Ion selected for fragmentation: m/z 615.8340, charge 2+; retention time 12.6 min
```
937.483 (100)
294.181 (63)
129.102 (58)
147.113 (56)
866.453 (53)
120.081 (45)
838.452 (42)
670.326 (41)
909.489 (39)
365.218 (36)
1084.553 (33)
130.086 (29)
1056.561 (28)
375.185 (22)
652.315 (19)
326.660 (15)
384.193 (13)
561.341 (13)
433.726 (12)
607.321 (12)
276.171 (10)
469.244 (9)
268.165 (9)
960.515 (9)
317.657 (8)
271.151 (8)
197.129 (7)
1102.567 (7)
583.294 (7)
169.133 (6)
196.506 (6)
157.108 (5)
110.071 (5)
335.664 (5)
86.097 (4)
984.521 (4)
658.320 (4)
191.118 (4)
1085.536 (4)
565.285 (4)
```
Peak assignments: 120.08 imm(F), 129.10 y_1-H2O, 130.09 y_1-NH3, 147.11 y_1, 169.13 int PV-CO, 197.13 int PV, 268.17 int PVA, 271.15 b_2, 276.17 y_2-H2O, 294.18 y_2, 326.66 b_6-H2O++, 335.66 b_6++, 365.22 y_3, 375.19 b_7-H2O++, 384.19 b_7++, 433.73 b_8++, 469.24 b_9++, 561.34 y_5, 565.29 b_5-H2O, 583.29 b_5, 607.32 p-NH3++, 652.32 b_6-H2O, 670.33 b_6, 838.45 a_8, 866.45 b_8, 909.49 a_9, 937.48 b_9, 960.52 y_9, 1056.56 a_10, 1084.55 b_10
Match: RNPNTSPVAFK 0.99
Elemental formula: C54H87N17O16
Precursor mass error: +1.4 ppm
Backbone bonds with an ion: 7 of 10
Protein: MSP domain-containing protein (SMACR_05523, A0A8S9A087)
Species: Sordaria macrospora
Cleavage: one end was not made by the enzyme
Order not shown by the fragments: R1-N2, P3-T5

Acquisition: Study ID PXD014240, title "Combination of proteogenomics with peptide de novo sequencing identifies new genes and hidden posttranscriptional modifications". Species of origin: Sordaria macrospora. The digest was prepared with trypsin.